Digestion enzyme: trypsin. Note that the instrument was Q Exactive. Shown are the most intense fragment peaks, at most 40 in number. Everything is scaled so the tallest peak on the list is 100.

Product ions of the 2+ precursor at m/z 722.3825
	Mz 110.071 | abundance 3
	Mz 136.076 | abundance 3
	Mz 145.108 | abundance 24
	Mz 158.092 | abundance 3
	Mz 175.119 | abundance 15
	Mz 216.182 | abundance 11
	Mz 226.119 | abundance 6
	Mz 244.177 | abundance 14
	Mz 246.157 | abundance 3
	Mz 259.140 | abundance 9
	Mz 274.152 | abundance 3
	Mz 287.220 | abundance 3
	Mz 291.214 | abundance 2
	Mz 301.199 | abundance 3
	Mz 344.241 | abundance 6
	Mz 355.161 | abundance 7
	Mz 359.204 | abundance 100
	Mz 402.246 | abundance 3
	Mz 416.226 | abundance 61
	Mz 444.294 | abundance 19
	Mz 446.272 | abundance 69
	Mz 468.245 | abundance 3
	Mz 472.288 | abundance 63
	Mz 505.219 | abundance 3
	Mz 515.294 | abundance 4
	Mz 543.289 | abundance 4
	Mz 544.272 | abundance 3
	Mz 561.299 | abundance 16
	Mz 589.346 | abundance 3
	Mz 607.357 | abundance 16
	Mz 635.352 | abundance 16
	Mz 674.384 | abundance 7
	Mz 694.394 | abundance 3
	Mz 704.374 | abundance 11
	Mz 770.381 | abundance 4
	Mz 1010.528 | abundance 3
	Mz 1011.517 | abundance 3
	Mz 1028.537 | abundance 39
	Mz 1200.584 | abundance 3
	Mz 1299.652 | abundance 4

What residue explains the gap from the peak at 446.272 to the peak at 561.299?
The spacing of 115.027 matches asparagine (N) with deamidation, whose residue mass is 115.027.

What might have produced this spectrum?
1. [iTRAQ4plex]-VGDPQELN[Deamidated]GITR - near certain, 99%

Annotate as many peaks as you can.
- cleaved tag, 145.108
- y1-NH3, 158.092
- y1, 175.119
- a1, 216.182
- internal-PQ, 226.119
- b1, 244.177
- y2-NH3, 259.140
- b2, 301.199
- internal-PQE, 355.161
- b3, 416.226
- y4, 446.272
- internal-PQEL, 468.245
- y5-H2O, 543.289
- y5-NH3, 544.272
- y5, 561.299
- y6, 674.384
- b6, 770.381
- y9-H2O, 1010.528
- y9-NH3, 1011.517
- y9, 1028.537
- y11, 1200.584